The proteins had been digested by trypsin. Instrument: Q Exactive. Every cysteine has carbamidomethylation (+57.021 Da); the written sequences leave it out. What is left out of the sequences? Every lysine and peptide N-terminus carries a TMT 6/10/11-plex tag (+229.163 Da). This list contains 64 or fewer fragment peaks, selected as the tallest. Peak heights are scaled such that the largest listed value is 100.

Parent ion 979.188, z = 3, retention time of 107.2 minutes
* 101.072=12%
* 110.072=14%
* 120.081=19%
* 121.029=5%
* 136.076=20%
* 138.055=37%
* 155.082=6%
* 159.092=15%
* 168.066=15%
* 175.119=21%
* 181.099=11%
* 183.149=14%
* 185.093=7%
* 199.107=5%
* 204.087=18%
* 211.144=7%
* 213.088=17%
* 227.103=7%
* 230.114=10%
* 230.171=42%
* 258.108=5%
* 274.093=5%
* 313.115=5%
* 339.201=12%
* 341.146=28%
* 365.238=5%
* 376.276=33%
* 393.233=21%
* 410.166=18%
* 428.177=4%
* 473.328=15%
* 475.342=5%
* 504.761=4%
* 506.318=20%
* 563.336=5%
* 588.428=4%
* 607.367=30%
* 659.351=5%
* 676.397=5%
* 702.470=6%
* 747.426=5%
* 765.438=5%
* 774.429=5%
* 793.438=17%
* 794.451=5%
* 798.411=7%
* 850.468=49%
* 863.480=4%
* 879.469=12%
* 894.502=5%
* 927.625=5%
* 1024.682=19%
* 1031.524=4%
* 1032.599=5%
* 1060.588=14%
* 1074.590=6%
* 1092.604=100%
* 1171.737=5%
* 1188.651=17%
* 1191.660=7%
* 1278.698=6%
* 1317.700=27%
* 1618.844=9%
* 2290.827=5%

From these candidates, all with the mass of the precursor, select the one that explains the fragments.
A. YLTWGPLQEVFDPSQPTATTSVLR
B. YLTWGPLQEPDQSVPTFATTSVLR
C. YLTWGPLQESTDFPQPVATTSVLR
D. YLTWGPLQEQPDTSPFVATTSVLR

Pick B, YLTWGPLQEPDQSVPTFATTSVLR. Looking at matched b and y ions, we get 12 for A, 16 for B, 12 for C and 13 for D.

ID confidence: 99%
Fragment ions:
immonium Q: 101.072
immonium F: 120.081
immonium Y: 136.076
int. GP: 155.082
immonium W: 159.092
y1+: 175.119
int. PT-H2O: 181.099
int. PL-CO: 183.149
int. PD-CO: 185.093
int. PT: 199.107
int. PL: 211.144
int. PD: 213.088
int. EP: 227.103
int. QE-CO: 230.114
tag ion: 230.171
int. QE: 258.108
int. PLQ: 339.201
int. PDQ: 341.146
a1+: 365.238
b1+: 393.233
int. PDQS: 428.177
b2+: 506.318
b3+: 607.367
y6+: 676.397
y7+: 747.426
b4+: 793.438
b5+: 850.468
y8+: 894.502
a7+: 1032.599
b7+: 1060.588
y10-H2O+: 1074.590
y10+: 1092.604
b8+: 1188.651
y11+: 1191.660
y12+: 1278.698
b9+: 1317.700
y15+: 1618.844